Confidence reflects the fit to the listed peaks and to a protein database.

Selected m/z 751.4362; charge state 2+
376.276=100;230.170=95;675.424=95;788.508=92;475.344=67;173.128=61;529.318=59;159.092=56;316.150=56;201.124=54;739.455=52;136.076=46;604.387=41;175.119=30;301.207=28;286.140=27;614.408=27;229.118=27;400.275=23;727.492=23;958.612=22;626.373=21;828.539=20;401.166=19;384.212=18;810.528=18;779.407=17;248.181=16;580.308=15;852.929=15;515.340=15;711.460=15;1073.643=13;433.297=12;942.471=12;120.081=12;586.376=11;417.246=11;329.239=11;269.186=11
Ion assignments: 376.276 y1+; 475.344 y2+; 604.387 y3+; 675.424 y4+; 788.508 y5+; 958.612 y7+; 1073.643 y8+; 201.124 b2+; 316.150 b3+; 586.376 y3-H2O+; 173.128 a2+; 229.118 LD internal; 286.140 LDG internal; 401.166 DLDG internal; 230.170 tag ion
Assignment: SLDLDGIIAEVK(tmt) (0.99)
PTMs: a TMT 6/10/11-plex tag on K12; Elemental formula: C64[13C]4H117N14[15N]O22; Calculated monoisotopic mass: 1500.8602 Da; Precursor error: -1.6 ppm; Matched intensity: 57%; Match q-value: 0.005; Source protein: Keratin, type II cytoskeletal 7 (KRT7, P08729); Location: 254-265; Species: Homo sapiens; Precursor neutral mass: 1500.858 Da; Stretches of unproven order: S1-L2, G6-I7

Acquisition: Sample organism: Homo sapiens. The sample: material: lung tissue; clinical group: never-smoker lung adenocarcinoma without EGFR or ALK alteration; extract: tryptic peptides, high-pH reversed-phase fraction, global proteome; fraction: 4. Digestion enzyme: trypsin. Acquisition details: instrument Q Exactive, fragmentation HCD.